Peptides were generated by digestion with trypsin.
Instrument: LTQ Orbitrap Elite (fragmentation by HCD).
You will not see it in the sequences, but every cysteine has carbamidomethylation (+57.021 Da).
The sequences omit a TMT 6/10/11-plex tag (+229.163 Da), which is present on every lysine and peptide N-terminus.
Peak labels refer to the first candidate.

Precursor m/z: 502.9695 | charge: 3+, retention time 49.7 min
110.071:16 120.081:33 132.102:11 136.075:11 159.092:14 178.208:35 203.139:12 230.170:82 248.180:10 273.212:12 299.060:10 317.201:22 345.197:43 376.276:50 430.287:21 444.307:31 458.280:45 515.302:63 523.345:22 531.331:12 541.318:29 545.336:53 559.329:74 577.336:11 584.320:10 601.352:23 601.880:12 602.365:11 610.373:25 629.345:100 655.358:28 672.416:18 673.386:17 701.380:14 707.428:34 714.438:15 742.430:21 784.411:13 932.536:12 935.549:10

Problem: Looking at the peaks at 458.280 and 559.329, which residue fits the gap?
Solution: The residue matching the gap of 101.049 is threonine (T), residue mass 101.048.

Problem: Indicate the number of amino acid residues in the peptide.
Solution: Number of residues: 9.

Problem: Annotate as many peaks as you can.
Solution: 376.28: y(1), 523.35: y(2), 610.37: y(3), 707.43: y(4), 345.20: b(1), 458.28: b(2), 559.33: b(3), 672.42: b(4), 541.32: b(3)-H2O, 317.20: a(1), 430.29: a(2), 531.33: a(3), 120.08: F immonium, 230.17: intact tag

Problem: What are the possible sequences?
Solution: DLTIQPSFK 0.99

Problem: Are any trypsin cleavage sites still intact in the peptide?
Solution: No, none.

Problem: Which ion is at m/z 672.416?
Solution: The peak at m/z 672.416 is assigned to b(4), which represents the first 4 residues (DLTI), charge 1+.

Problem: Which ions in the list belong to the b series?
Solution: b1, b2, b3 and b4.

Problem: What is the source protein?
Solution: Titin (Ttn, A2ASS6), residues 26096 to 26104.